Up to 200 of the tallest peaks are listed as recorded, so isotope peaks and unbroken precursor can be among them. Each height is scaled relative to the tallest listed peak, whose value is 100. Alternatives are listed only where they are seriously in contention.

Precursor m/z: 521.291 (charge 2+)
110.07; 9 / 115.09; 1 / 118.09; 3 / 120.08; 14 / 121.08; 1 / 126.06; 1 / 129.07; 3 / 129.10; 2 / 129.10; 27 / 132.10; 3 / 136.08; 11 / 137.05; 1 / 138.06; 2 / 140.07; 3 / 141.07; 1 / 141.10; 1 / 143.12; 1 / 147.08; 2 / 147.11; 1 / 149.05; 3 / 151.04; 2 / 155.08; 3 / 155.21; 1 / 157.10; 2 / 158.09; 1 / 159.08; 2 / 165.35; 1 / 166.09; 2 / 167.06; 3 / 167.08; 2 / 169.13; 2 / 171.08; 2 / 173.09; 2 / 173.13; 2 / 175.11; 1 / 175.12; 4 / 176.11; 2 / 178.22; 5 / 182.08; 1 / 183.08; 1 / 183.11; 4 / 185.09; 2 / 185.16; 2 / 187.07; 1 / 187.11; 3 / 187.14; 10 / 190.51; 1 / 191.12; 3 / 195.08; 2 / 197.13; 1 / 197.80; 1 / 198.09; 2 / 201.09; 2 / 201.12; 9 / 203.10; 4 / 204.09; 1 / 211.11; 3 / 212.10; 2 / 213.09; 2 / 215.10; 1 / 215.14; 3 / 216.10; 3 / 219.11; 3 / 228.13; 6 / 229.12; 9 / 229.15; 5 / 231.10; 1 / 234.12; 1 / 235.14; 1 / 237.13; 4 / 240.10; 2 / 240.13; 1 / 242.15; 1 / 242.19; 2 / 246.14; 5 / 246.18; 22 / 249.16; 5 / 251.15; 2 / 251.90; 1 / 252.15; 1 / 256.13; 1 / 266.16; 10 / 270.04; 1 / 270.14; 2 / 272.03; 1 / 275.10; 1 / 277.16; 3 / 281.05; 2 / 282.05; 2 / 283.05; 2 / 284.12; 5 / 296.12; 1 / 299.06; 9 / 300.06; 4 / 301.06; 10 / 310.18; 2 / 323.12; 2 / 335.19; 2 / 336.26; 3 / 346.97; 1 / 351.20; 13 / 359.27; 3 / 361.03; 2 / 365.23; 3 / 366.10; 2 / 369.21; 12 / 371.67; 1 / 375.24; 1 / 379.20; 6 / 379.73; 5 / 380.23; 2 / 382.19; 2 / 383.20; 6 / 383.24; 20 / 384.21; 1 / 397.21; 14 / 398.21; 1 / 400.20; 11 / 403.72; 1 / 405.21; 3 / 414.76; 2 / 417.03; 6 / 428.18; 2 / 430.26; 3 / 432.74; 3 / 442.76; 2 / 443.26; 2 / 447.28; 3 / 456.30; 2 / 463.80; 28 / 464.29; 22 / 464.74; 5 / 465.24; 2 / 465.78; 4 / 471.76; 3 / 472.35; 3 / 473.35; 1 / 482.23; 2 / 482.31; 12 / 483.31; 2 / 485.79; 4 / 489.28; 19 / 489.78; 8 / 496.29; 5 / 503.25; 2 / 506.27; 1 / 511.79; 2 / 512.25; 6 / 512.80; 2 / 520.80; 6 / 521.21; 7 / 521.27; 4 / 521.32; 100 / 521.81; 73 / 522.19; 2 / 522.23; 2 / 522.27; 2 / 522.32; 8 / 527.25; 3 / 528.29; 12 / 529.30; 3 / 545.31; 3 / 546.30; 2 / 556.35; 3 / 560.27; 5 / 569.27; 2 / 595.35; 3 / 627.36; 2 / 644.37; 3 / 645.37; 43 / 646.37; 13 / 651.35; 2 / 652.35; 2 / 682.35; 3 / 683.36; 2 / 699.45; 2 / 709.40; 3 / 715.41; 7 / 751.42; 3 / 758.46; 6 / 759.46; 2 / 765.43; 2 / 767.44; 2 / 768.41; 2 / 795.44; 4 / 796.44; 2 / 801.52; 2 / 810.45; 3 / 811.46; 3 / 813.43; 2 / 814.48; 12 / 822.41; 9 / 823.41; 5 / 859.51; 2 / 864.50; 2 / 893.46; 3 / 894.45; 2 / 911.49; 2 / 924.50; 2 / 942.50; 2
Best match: (pyro)-QATIYVHKV
Est. probability: 99%
Modified residues: cyclisation to pyroglutamate on the N-terminus
Calculated mass: 1040.5655 Da
Matched intensity: 25%
Measured neutral mass: 1040.567 Da
Fragment matches:
Imm-H: 110.07
y1+: 118.09
Imm-Y: 136.08
a2+: 155.08
b2+: 183.08
y2-NH3+: 229.15
y2+: 246.18
a3+: 256.13
b3+: 284.12
y3-H2O+: 365.23
a4+: 369.21
b4-H2O+: 379.20
y6++: 379.73
y6++ iso1: 380.23
y3+: 383.24
b4+: 397.21
b4+ iso1: 398.21
int. YVH: 400.20
y7++: 430.26
y8++: 465.78
y4+: 482.31
y4+ iso1: 483.31
int. YVHK: 528.29
int. YVHK iso1: 529.30
b5+: 560.27
y5+: 645.37
y5+ iso1: 646.37
y6+: 758.46
y6+ iso1: 759.46
y7+: 859.51
b8+: 924.50

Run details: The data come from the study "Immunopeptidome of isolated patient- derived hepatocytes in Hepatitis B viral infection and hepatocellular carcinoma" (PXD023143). The biological source of the sample is Homo sapiens. Conditions of this sample: extract: HLA-I bound peptides (immunoprecipitation). These peptides were analyzed without prior protease digestion. MS/MS on Orbitrap Fusion Lumos, fragmentation by HCD.